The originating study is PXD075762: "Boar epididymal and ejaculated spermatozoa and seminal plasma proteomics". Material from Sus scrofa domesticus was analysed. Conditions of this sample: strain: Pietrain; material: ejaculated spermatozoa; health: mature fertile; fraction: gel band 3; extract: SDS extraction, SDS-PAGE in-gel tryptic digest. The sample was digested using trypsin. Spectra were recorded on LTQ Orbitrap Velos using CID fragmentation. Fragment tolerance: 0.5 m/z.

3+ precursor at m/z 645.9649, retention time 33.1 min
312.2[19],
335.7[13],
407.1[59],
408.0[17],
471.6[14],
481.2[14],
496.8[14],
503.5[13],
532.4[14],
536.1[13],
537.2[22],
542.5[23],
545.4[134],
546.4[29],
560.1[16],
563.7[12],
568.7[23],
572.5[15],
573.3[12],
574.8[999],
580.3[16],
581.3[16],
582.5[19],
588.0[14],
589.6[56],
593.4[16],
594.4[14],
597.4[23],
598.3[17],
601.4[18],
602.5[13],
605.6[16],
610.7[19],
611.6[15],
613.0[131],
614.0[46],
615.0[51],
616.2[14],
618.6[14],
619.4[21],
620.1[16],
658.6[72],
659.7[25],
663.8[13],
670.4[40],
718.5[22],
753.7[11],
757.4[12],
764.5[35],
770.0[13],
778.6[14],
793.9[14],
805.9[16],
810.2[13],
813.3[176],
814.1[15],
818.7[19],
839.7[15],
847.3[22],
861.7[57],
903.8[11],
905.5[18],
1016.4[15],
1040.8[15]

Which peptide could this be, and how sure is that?
(+42.01)-GDPPPDPEPPPQPSSSHR (prob. 0.99)

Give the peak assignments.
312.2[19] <?>,
335.7[13] <?>,
407.1[59] <y11^3>,
408.0[17] <?>,
471.6[14] <?>,
481.2[14] <?>,
496.8[14] <?>,
503.5[13] <?>,
532.4[14] <?>,
536.1[13] <?>,
537.2[22] <?>,
542.5[23] <y15^3>,
545.4[134] <y10^2>,
546.4[29] <?>,
560.1[16] <?>,
563.7[12] <?>,
568.7[23] <?>,
572.5[15] <?>,
573.3[12] <?>,
574.8[999] <y16^3>,
580.3[16] <?>,
581.3[16] <?>,
582.5[19] <?>,
588.0[14] <?>,
589.6[56] <?>,
593.4[16] <?>,
594.4[14] <?>,
597.4[23] <?>,
598.3[17] <?>,
601.4[18] <?>,
602.5[13] <?>,
605.6[16] <?>,
610.7[19] <?>,
611.6[15] <?>,
613.0[131] <y17^3>,
614.0[46] <?>,
615.0[51] <?>,
616.2[14] <?>,
618.6[14] <?>,
619.4[21] <?>,
620.1[16] <?>,
658.6[72] <y12^2>,
659.7[25] <?>,
663.8[13] <?>,
670.4[40] <y6>,
718.5[22] <b7>,
753.7[11] <?>,
757.4[12] <?>,
764.5[35] <y14^2>,
770.0[13] <?>,
778.6[14] <?>,
793.9[14] <?>,
805.9[16] <?>,
810.2[13] <?>,
813.3[176] <y15^2 or b16^2>,
814.1[15] <?>,
818.7[19] <?>,
839.7[15] <?>,
847.3[22] <b8>,
861.7[57] <y16^2>,
903.8[11] <?>,
905.5[18] <?>,
1016.4[15] <?>,
1040.8[15] <?>

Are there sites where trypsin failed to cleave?
None.

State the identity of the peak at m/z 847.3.
mz=847.3; ion=b8; description=the first 8 residues (GDPPPDPE), charge 1+

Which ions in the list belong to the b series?
b7 and b8.